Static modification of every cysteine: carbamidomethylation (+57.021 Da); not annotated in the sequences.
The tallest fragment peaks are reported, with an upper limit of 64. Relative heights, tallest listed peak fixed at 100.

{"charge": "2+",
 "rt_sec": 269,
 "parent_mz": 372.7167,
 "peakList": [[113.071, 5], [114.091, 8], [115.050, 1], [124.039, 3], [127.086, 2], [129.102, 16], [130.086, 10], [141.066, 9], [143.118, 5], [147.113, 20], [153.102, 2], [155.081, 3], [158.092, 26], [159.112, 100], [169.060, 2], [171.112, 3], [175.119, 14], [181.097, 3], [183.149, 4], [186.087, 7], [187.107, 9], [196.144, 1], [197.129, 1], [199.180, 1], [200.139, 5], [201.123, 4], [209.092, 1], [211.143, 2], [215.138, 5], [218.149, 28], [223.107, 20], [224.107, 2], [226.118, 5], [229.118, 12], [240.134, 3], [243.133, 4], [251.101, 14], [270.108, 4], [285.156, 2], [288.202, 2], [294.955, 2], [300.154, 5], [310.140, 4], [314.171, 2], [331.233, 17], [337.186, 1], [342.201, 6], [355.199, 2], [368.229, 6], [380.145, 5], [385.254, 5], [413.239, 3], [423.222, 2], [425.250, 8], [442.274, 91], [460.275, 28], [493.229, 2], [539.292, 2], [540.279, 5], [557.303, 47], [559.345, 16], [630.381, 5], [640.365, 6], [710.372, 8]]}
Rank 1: NAVELAK - almost certain
PTMs: none; Elemental formula: C32H57N9O11; Intensity explained: 31%; Bonds covered: 6 of 6; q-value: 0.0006; Neutral mass: 743.419 Da; Order not fixed by the main ion series: none
Peak labels:
* 218.149 = y2
* 460.275 = y4
* 158.092 = a2
* 147.113 = y1
* 331.233 = y3
* 129.102 = y1-H2O
* 559.345 = y5
* 130.086 = y1-NH3
* 186.087 = b2
* 342.201 = int VEL
* 630.381 = y6
* 300.154 = int AVE
* 200.139 = y2-H2O
* 201.123 = y2-NH3
* 413.239 = int AVEL
* 285.156 = b3
* 314.171 = int ELA
* 169.060 = b2-NH3

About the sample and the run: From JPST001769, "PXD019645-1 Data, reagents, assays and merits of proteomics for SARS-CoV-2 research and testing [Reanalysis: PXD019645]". Enzymatic digestion was performed using trypsin. The spectra were recorded on Orbitrap Fusion Lumos.